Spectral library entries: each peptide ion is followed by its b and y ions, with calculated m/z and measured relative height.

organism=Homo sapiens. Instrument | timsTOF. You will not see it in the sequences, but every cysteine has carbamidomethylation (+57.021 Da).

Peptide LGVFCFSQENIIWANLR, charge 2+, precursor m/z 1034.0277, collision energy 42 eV
402.25 574 y3
473.28 999 y4
659.36 880 y5
724.35 475 b6
772.45 613 y6
999.57 643 y8
1128.62 920 y9
1256.67 485 y10
1343.71 435 y11
1408.69 237 b12
1490.78 297 y12
1650.81 326 y13

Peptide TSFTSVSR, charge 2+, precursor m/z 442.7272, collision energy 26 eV
262.15 260 y2
336.16 297 b3
361.22 398 y3
448.25 425 y4
549.30 739 y5
696.37 999 y6
783.40 455 y7

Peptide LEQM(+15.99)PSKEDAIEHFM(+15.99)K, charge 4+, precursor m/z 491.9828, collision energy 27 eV
294.15 846 y2
371.19 744 b3
410.70 926 y6(2+)
441.22 452 y3
537.74 649 b9(2+)
578.28 467 y4
632.31 635 y10(2+)
675.82 539 y11(2+)
707.32 211 y5
724.35 999 y12(2+)
820.40 729 y6
891.44 306 y7
1135.51 277 y9